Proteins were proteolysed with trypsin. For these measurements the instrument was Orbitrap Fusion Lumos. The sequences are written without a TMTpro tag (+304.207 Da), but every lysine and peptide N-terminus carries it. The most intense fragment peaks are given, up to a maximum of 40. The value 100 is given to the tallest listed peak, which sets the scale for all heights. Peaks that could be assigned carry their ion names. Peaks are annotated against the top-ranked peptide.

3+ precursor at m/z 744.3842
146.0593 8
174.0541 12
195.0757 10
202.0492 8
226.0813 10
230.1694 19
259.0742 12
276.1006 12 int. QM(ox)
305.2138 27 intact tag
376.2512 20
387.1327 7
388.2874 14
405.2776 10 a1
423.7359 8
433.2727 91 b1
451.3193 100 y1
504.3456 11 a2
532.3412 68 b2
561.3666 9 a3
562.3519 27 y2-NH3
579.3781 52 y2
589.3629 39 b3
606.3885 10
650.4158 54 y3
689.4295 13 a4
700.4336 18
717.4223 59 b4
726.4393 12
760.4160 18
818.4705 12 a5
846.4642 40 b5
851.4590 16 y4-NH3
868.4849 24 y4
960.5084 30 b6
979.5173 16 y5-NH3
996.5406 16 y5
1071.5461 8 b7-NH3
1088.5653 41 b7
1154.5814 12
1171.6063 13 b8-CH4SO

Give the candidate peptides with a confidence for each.
QVGQENQM(ox)QW(diox)AQK (0.90)

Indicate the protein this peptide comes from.
Maleylacetoacetate isomerase (Gstz1, Q9WVL0), residues 121 to 133.